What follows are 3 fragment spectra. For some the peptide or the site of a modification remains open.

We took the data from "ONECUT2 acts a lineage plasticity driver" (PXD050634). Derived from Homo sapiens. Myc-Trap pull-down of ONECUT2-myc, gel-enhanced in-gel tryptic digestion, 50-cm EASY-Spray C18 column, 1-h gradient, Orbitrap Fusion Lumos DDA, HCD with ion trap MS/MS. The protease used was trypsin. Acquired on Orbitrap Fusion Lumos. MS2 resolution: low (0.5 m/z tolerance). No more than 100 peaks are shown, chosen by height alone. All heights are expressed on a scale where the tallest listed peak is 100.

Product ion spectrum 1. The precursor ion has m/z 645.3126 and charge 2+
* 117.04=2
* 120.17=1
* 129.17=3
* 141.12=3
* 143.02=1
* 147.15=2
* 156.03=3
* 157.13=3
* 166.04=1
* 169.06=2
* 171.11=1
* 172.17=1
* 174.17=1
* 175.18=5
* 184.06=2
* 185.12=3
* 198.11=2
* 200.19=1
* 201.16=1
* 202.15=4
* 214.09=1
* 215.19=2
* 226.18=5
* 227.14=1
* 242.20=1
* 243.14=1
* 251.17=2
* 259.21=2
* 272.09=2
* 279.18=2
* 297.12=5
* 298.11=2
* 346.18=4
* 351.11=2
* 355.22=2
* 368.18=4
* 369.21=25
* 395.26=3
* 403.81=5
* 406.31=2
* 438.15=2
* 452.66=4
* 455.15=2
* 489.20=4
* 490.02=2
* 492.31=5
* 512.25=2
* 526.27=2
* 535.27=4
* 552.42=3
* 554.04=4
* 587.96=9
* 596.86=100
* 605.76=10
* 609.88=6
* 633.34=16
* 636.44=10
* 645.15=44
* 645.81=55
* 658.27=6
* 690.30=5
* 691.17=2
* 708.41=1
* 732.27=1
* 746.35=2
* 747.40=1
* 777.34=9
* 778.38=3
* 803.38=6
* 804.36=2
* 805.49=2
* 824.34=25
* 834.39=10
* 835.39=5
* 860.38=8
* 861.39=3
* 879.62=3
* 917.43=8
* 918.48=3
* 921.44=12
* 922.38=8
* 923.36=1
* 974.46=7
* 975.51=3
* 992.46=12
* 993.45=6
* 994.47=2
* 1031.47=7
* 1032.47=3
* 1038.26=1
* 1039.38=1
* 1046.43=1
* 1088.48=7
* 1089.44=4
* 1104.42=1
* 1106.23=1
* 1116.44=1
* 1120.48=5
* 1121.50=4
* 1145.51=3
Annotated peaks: 175.18 [y1] | 395.26 [y3] | 492.31 [y4] | 777.34 [y7] | 834.39 [y8] | 921.44 [y9] | 992.46 [y10] | 1120.48 [y11] | 297.12 [b3] | 368.18 [b4] | 512.25 [b6] | 157.13 [y1-H2O] | 974.46 [y10-H2O] | 351.11 [b4-NH3] | 438.15 [b5-NH3] | 141.12 [a2] | 778.38 [y7 iso1] | 835.39 [y8 iso1] | 922.38 [y9 iso1] | 993.45 [y10 iso1]
Peptide call: APQASGPSTPGYR with an M+1 precursor (moderate); APQ[+0.9840]ASGPSTPGYR (very weak)

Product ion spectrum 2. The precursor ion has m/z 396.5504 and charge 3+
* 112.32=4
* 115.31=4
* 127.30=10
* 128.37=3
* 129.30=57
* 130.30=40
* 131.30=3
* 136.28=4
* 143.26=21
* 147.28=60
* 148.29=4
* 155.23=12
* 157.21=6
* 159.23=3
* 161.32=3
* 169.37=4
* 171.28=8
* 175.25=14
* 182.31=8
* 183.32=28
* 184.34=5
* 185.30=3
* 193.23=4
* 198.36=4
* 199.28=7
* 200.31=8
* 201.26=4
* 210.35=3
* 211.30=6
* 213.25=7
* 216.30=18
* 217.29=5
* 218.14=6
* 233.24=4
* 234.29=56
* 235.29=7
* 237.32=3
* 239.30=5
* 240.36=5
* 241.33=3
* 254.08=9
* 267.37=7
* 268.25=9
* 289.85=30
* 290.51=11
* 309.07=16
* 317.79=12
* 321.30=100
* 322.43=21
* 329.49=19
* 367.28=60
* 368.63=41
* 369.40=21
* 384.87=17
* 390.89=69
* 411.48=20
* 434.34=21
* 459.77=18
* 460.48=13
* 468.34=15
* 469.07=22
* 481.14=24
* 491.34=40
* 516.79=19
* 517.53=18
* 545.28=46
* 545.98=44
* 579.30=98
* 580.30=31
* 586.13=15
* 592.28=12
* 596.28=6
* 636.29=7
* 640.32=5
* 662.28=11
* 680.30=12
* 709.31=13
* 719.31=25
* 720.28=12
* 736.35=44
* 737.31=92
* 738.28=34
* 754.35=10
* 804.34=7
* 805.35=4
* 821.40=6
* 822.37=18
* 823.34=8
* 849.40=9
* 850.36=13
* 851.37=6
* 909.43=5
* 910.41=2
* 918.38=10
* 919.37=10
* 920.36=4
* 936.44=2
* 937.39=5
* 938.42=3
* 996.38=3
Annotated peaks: none made
Peptide call: unidentified

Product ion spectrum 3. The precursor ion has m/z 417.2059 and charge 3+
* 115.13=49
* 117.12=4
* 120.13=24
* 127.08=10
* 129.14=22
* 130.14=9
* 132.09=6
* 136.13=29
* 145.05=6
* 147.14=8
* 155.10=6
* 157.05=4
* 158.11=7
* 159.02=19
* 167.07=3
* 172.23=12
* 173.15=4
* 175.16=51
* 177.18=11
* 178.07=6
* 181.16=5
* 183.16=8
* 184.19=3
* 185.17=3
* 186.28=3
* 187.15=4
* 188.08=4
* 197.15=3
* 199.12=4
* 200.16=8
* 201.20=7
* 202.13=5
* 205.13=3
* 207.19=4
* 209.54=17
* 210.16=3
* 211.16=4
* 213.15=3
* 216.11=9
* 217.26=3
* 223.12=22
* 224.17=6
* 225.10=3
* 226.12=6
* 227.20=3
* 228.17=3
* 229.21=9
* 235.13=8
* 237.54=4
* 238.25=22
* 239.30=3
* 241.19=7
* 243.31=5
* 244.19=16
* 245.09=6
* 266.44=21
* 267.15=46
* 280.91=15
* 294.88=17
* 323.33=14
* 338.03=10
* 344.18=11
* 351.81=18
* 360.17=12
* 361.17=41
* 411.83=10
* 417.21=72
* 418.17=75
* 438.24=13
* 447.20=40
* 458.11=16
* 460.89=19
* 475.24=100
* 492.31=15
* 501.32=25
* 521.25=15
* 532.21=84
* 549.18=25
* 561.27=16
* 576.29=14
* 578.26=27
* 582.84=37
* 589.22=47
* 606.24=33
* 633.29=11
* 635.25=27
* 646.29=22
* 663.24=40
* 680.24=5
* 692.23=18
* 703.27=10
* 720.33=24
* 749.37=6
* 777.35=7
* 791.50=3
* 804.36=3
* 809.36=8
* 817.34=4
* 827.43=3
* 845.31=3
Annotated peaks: 175.16 [y1] | 475.24 [y5] | 238.25 [y5++] | 663.24 [y7] | 720.33 [y8] | 361.17 [y8++] | 817.34 [y9] | 492.31 [b12-H2O++]
Peptide call: VESGGPGTSAASAR with an M+3 precursor (very weak); KGKSGEGENTDK (very weak)